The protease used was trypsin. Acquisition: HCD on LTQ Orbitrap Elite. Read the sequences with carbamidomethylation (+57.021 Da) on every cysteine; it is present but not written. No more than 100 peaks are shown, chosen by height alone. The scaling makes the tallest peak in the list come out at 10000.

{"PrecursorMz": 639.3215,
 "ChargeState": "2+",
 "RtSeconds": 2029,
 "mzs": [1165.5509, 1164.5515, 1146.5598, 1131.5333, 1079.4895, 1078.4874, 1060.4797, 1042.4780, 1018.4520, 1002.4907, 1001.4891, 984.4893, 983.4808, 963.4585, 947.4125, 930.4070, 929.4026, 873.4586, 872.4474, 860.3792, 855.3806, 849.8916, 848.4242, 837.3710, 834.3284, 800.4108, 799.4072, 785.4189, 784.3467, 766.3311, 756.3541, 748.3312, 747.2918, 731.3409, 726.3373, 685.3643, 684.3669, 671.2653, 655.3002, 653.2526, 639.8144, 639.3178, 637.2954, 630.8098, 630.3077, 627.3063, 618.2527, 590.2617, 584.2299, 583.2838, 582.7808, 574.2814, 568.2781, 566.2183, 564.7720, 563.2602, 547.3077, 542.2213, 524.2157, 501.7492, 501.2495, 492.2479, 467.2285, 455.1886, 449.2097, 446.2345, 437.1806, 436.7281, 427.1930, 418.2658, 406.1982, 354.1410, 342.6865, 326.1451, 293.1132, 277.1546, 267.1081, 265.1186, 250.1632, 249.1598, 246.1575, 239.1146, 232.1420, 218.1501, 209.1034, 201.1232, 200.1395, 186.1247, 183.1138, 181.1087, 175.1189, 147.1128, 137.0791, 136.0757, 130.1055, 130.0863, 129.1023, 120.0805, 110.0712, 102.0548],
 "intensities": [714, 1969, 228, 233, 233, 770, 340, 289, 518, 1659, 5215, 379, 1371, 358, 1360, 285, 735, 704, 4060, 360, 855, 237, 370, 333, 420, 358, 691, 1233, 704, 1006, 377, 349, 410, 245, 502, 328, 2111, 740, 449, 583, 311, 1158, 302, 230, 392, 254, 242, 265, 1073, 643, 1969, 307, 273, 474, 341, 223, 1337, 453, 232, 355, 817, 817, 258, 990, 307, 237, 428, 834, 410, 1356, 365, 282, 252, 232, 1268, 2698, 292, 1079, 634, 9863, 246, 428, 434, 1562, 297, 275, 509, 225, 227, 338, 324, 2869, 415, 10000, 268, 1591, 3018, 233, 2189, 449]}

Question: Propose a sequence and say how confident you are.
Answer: LYESTHESLAK
Assignment confidence: near certain
Close rivals: -

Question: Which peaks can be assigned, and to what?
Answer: E immonium = 102.0548 | H immonium = 110.0712 | y1-18 = 129.1023 | y1-17 = 130.0863 | y1-18 13C = 130.1055 | Y immonium = 136.0757 | Y immonium 13C = 137.0791 | y1 = 147.1128 | y2-18 = 200.1395 | y2-17 = 201.1232 | y2 = 218.1501 | internal TH = 239.1146 | a2 = 249.1598 | a2 13C = 250.1632 | internal YE-28 = 265.1186 | internal HE = 267.1081 | b2 = 277.1546 | internal YE = 293.1132 | internal STH = 326.1451 | y6^2 = 342.6865 | internal HES = 354.1410 | b3 = 406.1982 | y4 = 418.2658 | y8^2 = 436.7281 | internal ESTH = 455.1886 | internal HESL = 467.2285 | y9-18^2 = 492.2479 | y9^2 = 501.2495 | y9^2 13C = 501.7492 | y5 = 547.3077 | y10^2 = 582.7808 | y10^2 13C = 583.2838 | prec^2 = 639.3178 | prec^2 13C = 639.8144 | y6 = 684.3669 | y6 13C = 685.3643 | b6 = 731.3409 | y7 = 785.4189 | b7 = 860.3792 | y8 = 872.4474 | y8 13C = 873.4586 | b8-18 = 929.4026 | b8-18 13C = 930.4070 | b8 = 947.4125 | y9-18 = 983.4808 | y9-18 13C = 984.4893 | y9 = 1001.4891 | y9 13C = 1002.4907 | b9-18 = 1042.4780 | b10 = 1131.5333 | y10 = 1164.5515 | y10 13C = 1165.5509

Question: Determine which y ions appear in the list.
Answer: y1, y2, y4, y5, y6, y7, y8, y9 and y10.

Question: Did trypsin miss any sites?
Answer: No site was missed.

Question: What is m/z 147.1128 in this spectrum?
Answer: Assignment for m/z 147.1128: y1, i.e. the last residue (K), charge 1+.